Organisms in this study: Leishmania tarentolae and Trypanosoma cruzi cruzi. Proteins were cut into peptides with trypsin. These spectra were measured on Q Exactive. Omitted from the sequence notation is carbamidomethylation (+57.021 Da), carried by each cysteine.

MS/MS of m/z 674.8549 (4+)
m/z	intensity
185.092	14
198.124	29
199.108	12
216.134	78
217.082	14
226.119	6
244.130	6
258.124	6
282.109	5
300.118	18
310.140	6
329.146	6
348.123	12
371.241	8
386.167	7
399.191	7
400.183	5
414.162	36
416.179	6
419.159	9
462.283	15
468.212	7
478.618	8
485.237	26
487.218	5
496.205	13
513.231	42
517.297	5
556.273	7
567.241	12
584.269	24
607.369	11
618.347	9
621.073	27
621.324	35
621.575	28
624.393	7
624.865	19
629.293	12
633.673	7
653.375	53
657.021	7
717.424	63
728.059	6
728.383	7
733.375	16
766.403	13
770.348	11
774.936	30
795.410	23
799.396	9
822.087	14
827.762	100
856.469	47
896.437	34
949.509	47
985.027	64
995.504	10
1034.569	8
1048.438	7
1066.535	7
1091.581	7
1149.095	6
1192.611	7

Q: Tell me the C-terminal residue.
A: Arginine [R].

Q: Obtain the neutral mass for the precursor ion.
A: 2695.390 Da, obtained as 4 × (m/z − 1.00728).

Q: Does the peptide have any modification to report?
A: None to report.

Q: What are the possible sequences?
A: SKPSDNVAWYDKGPVEWLPRPVR
P(correct): 99%

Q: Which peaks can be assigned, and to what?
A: internal PS (185.09), b(2)-H2O+ (198.12), b(2)-NH3+ (199.11), b(2)+ (216.13), internal DK (244.13), b(5)++ (258.12), internal PSD-H2O (282.11), internal PSD (300.12), internal DNV (329.15), y(3)+ (371.24), internal DNVA (400.18), internal PSDN (414.16), internal SDNV (416.18), y(7)++ (462.28), y(12)+++ (478.62), internal PSDNV (513.23), internal PSDNVA (584.27), y(5)-NH3+ (607.37), y(21)++++ (621.07), y(21)++++ M+1 (621.32), y(21)++++ M+2 (621.58), y(5)+ (624.39), y(10)++ (624.87), b(6)+ (629.29), y(11)++ (653.38), y(16)+++ (657.02), y(12)++ (717.42), y(18)+++ (728.06), y(19)+++ (766.40), y(13)++ (774.94), y(20)+++ (795.41), b(8)+ (799.40), y(21)+++ (827.76), y(14)++ (856.47), y(15)++ (949.51), y(16)++ (985.03), y(17)++ (1034.57), y(18)++ (1091.58), y(19)++ (1149.10), y(20)++ (1192.61)